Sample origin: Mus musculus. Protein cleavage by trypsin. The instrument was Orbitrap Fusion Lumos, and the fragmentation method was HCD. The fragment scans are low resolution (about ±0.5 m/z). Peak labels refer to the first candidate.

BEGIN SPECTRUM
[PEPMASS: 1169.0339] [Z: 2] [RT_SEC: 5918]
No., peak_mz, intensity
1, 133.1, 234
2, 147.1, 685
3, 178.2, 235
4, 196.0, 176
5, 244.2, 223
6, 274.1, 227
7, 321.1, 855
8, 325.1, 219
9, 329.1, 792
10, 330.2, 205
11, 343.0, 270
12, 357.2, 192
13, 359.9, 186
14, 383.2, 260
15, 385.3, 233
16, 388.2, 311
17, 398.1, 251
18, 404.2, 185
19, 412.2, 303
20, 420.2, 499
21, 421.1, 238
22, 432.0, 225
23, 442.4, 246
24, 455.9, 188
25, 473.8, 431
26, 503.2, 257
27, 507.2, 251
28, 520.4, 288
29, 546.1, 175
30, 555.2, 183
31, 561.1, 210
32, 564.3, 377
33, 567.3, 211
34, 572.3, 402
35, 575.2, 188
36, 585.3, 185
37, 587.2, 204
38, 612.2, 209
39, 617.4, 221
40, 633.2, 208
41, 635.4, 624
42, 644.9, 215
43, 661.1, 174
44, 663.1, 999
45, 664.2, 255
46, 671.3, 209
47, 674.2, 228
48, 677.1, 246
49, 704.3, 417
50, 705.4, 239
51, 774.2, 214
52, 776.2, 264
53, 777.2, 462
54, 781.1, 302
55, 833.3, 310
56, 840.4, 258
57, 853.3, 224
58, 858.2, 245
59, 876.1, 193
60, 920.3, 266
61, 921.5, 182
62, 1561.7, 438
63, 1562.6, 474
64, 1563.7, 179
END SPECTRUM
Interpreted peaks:
147.1	y1+ +K
388.2	y4+ +AAV
704.3	y7+ +GC[+57.0215]V
833.3	y8+ +E
920.3	y9+ +S
1561.7	y15+
781.1	y15++
321.1	b2+ +C[+57.0215]C[+57.0215]
420.2	b3+ +V
507.2	b4+ +S
564.3	b5+ +G
663.1	b6+ +V
776.2	b7+ +I
546.1	b5-H2O+
133.1	a1+
664.2	b6+ isotope
705.4	y7+ isotope
921.5	y9+ isotope
1562.6	y15+ isotope
ID: C[+57.0215]C[+57.0215]VSGVIPTAGEWSEGC[+57.0215]VAAVK - 0.99
PTMs: carbamidomethylation on C1, carbamidomethylation on C2 and carbamidomethylation on C17
Chemical formula: C98H157N27O33S3
Calculated mass: 2336.0599 Da
Matched intensity: 40%
Bond coverage: 11 of 21
Protein: Tudor domain-containing protein 1 (Tdrd1, Q99MV1)
Residues: 374-395
Taxon: Mus musculus
Order taken from the database: P8-W13, G16-V18, A19-V21